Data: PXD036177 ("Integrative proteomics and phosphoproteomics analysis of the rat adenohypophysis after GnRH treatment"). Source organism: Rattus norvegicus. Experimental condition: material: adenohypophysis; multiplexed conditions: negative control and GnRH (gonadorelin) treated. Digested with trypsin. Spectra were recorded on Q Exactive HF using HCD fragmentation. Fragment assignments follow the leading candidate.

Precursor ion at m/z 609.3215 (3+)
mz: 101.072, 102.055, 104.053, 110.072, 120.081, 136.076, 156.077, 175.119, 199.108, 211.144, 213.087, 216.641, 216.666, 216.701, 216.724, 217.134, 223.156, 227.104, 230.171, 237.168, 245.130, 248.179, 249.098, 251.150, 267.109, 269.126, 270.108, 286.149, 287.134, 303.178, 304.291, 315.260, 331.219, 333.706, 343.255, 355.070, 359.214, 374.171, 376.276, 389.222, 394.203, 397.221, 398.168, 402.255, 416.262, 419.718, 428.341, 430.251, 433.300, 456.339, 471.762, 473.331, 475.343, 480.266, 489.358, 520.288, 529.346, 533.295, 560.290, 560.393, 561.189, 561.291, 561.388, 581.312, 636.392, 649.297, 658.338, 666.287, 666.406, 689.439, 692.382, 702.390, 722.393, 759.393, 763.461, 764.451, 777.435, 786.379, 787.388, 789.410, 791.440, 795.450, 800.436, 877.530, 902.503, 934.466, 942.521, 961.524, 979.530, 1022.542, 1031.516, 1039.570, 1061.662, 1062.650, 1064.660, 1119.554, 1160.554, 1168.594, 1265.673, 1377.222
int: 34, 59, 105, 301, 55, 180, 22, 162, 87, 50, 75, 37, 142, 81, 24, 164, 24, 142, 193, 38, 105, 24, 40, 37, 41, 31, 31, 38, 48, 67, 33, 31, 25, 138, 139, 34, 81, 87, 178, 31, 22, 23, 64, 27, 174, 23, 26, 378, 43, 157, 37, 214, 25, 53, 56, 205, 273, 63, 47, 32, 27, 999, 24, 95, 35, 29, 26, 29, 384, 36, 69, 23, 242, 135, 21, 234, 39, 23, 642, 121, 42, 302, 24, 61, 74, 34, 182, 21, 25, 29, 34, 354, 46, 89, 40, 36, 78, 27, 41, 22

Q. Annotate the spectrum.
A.
175.12 y1
303.18 y2
416.26 y3
529.35 y4
666.41 y5
333.71 y5 2+
795.45 y6
942.52 y7
471.76 y7 2+
1039.57 y8
520.29 y8 2+
1265.67 y10
359.21 b1
430.25 b2
561.29 b3
658.34 b4
787.39 b5
1031.52 b7
1160.55 b8
286.15 y2-NH3
777.44 y6-H2O
389.22 y6-H2O 2+
1022.54 y8-NH3
331.22 a1
402.26 a2
533.30 a3
759.39 a5
199.11 internal PE-CO
217.13 internal PF-CO
223.16 internal HL-CO
227.10 internal PE
245.13 internal PF
249.10 internal EH-H2O
251.15 internal HL
267.11 internal EH
374.17 internal EPF
101.07 Q immonium
102.06 E immonium
104.05 M immonium
110.07 H immonium
120.08 F immonium
230.17 whole tag

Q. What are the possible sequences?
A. (tmt)-EAMPEPFEHLLQR
Probability correct: 99%

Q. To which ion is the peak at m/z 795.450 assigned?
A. m/z 795.450 is labelled y6, which refers to the last 6 residues (EHLLQR), charge 1+.

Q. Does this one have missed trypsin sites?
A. No missed cleavages.

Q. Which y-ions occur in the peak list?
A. y1, y2, y3, y4, y5, y6, y7, y8 and y10.